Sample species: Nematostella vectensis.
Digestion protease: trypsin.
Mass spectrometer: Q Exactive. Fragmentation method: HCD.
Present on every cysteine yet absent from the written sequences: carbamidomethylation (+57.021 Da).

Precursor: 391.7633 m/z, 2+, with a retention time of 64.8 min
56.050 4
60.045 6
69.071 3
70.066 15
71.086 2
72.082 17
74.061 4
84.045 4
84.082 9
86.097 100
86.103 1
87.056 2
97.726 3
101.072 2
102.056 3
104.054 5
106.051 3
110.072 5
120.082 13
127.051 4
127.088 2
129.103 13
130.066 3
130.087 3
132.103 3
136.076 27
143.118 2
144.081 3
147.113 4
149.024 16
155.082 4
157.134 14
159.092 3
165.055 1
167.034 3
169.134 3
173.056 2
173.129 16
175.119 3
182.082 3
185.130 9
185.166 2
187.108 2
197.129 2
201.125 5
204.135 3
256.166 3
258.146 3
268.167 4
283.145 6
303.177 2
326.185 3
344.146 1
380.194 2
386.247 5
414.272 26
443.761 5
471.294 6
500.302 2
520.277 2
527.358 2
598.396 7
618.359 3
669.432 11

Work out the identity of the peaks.
P immonium = 70.066, K-NH3 immonium = 84.082, L/I immonium = 86.097, PG-CO internal = 127.088, y1-H2O = 129.103, y1-NH3 = 130.087, y1 = 147.113, PG internal = 155.082, a2 = 157.134, b2 = 185.130, b3 = 256.166, IPG internal = 268.167, y4 = 414.272, y5 = 527.358, y6 = 598.396, y7 = 669.432

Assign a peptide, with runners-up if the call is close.
IAAIPGIK 98%

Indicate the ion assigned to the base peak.
The peak at m/z 86.097 is assigned to L/I immonium, which represents the immonium ion of leucine or isoleucine.

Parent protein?
Glutathione transferase (NEMVEDRAFT_v1g113255, A7SCI4), residues 187 to 194.

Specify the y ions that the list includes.
y1, y4, y5, y6 and y7.